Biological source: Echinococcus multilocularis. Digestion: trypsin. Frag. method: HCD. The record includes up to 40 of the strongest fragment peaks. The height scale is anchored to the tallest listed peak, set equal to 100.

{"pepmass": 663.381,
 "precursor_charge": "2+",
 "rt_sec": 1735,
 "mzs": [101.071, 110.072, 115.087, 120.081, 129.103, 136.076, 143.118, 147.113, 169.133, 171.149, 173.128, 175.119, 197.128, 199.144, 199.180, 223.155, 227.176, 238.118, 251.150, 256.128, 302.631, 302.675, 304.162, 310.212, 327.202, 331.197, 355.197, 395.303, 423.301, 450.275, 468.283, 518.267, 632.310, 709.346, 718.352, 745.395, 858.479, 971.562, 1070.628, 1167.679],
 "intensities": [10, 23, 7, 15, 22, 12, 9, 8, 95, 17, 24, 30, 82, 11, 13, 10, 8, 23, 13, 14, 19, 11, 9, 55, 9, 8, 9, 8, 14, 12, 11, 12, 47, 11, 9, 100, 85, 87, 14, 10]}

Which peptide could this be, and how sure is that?
#1 GTPVLILNQNTR	0.99

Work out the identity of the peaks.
{"y6": 745.395, "internal-PV-CO": 169.133, "y8": 971.562, "y7": 858.479, "internal-PV": 197.128, "internal-PVL": 310.212, "y5": 632.310, "y1": 175.119, "b3-H2O": 238.118, "y9": 1070.628, "b3": 256.128, "internal-LI-CO": 199.180, "y4": 518.267, "b5-H2O": 450.275, "b5": 468.283, "y10": 1167.679, "imm. Q": 101.071, "b4": 355.197, "a4": 327.202, "internal-LI": 227.176}

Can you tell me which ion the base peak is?
The signal at m/z 745.395 corresponds to y6, namely the last 6 residues (LNQNTR), charge 1+.

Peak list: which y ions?
y1, y4, y5, y6, y7, y8, y9 and y10.

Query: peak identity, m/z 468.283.
The identity of the m/z 468.283 peak is b5: the first 5 residues (GTPVL), charge 1+.